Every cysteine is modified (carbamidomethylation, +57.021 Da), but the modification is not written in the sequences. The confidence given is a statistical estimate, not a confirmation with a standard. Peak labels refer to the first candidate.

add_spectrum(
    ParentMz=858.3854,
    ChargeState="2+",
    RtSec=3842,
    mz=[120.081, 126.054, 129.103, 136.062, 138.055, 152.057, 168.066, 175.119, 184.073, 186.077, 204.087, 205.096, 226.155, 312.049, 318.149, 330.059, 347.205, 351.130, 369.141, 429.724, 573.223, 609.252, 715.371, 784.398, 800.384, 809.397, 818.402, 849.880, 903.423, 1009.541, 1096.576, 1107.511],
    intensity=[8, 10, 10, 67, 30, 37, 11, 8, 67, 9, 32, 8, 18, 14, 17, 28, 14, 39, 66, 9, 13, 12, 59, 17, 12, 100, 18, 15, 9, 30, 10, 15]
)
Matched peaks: {"120.081": "immonium F", "175.119": "y1", "205.096": "b2", "347.205": "y3", "609.252": "b6", "715.371": "y7", "784.398": "y8-H3PO4", "809.397": "precursor-H3PO4²⁺", "849.880": "precursor-NH3²⁺", "903.423": "b9-H3PO4", "1009.541": "y10-H3PO4", "1096.576": "y11-H3PO4", "1107.511": "y10"}
Candidate peptides:
#1 FGSETSPKS[+79.9663]PAAEATR - 90%
Modified residues: phosphorylation on S9; Chemical formula: C69H111N20O29P; Monoisotopic mass: 1714.7563 Da; Bond coverage: 5 of 15; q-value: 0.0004; From protein: RanBD1 domain-containing protein (glel-1, Q9XW62); Protein positions: 357-372; Organism: Caenorhabditis elegans; Measured neutral mass: 1714.756 Da; Order not fixed by the main ion series: F1-G2, S3-S6, P7-S9, P10-E13, A14-T15

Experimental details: The sample derives from Caenorhabditis elegans. Sample details: material: whole animals, neuronal proteins labelled by TurboID; genotype: pkc-1(nj3) loss of function; pan-neuronal TurboID; time: young adult; extract: streptavidin-enriched proteins, phosphopeptides. The digest was prepared with trypsin. Run on Q Exactive HF, fragmented with HCD.